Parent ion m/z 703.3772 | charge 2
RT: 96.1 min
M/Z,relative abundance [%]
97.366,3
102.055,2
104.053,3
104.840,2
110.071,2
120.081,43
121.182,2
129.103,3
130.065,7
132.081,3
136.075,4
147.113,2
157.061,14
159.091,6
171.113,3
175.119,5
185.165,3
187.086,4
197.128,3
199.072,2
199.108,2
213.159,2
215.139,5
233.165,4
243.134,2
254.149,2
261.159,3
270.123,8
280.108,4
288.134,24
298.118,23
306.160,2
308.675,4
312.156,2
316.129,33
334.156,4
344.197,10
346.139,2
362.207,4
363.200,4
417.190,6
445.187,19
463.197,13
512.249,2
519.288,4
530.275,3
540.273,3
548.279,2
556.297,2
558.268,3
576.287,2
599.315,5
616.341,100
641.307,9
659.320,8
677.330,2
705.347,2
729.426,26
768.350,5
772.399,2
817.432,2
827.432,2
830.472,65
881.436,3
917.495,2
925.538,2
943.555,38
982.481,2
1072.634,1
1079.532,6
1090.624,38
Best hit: EWFLTLPGVTSR, probability 99%
Chemical formula: C66H100N16O18; Mass error: -0.2 ppm; Bond coverage: 8 of 11; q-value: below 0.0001; Residues the ladder does not order: E1-W2, G8-V9, T10-S11
Ion assignments:
a1+	102.055
imm F	120.081
imm W	159.091
y1+	175.119
int(LT-H2O)	197.128
int(LT)	215.139
int(FL-CO)	233.165
int(PGV)	254.149
int(FL)	261.159
a2+	288.134
b2-H2O+	298.118
int(WF-CO)	306.160
y6++	308.675
b2+	316.129
int(WF)	334.156
int(FLT-H2O)	344.197
int(FLT)	362.207
y3+	363.200
b3-H2O+	445.187
b3+	463.197
y5+	519.288
b4-H2O+	558.268
y6-NH3+	599.315
y6+	616.341
b5-H2O+	659.320
b5+	677.330
y7+	729.426
b6-H2O+	772.399
y8+	830.472
y9-H2O+	925.538
y9+	943.555
y10+	1090.624

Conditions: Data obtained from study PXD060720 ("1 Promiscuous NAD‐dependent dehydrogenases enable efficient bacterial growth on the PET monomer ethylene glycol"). The sample under study is from Paracoccus denitrificans SD1. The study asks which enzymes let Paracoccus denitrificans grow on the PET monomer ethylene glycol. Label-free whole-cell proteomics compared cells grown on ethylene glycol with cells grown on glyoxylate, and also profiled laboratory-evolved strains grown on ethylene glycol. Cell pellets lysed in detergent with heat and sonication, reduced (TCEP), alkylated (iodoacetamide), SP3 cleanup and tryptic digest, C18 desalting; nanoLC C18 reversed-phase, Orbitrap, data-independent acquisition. Recorded for this sample: material: cells. Digestion enzyme: trypsin. Instrument used: Orbitrap Exploris 480. Fragmentation used: HCD.